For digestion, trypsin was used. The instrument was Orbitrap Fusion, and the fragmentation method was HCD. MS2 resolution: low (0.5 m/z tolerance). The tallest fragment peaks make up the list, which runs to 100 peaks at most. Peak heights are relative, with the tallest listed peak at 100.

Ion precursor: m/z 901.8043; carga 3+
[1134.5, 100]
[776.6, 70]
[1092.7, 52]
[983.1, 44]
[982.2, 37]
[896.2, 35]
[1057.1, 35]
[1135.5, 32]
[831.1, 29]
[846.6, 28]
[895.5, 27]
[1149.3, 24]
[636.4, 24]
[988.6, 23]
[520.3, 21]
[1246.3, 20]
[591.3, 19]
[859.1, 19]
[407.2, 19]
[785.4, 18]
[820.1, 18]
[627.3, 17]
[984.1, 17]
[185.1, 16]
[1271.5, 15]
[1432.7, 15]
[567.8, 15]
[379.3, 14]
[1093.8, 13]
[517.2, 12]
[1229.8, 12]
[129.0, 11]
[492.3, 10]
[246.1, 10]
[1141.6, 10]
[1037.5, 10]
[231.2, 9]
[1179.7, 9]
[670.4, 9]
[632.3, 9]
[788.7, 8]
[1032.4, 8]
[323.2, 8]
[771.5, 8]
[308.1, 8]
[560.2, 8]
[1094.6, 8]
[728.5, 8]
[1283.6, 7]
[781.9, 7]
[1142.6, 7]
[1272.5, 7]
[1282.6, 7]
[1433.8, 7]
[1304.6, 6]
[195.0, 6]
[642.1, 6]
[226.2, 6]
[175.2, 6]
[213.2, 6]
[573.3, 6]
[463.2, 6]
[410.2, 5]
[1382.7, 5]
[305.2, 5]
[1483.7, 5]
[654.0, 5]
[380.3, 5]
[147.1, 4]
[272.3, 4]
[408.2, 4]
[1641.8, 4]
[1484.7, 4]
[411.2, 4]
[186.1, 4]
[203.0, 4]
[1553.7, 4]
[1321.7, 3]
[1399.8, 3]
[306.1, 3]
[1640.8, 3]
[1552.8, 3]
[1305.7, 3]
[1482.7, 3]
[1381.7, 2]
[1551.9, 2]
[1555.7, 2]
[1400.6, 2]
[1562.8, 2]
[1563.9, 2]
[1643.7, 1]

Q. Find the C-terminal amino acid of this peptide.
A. K (lysine).

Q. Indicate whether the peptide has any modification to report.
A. Negative.

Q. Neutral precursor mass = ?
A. (m/z − 1.00728) × 3 = 2702.391 Da.

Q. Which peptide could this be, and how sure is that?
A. VIGHLAHGNLEYKHPYLEDRDVK
Chance of being right: 99%
Next best: none in contention

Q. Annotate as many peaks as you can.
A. y1-H2O (129.0), y1 (147.1), a2 (185.1), b2 (213.2), y2 (246.1), b4 (407.2), b4 M+1 (408.2), a5 (492.3), y4 (517.2), b5 (520.3), y9²⁺ (567.8), b6-H2O (573.3), b6 (591.3), y5 (632.3), y10²⁺ (636.4), b7 (728.5), b14-H2O²⁺ (776.6), y12²⁺ (781.9), b8 or b14²⁺ (785.4), b21³⁺ (820.1), y21³⁺ (831.1), y13²⁺ (846.6), y16²⁺ (988.6), y8 (1037.5), y17²⁺ (1057.1), y18²⁺ (1092.7), y9 (1134.5), y9 M+1 (1135.5), b11 (1141.6), b11 M+1 (1142.6), y19²⁺ (1149.3), b21²⁺ (1229.8), y21²⁺ (1246.3), y10 (1271.5), y10 M+1 (1272.5), b12 (1304.6), b12 M+1 (1305.7), y11-H2O (1381.7), y11-NH3 (1382.7), y11 (1399.8), b13 (1432.7), b13 M+1 (1433.8), b14-H2O (1551.9), b14-NH3 (1552.8), y12 (1562.8), y12 M+1 (1563.9)

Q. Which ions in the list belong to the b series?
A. b2, b4, b5, b6, b7, b11, b12, b13 and b21.

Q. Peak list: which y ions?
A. y1, y2, y4, y5, y8, y9, y10, y11, y12, y13, y16, y17, y18, y19 and y21.

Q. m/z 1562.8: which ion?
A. m/z 1562.8 is assigned as y12, that is, the last 12 residues (YKHPYLEDRDVK), charge 1+.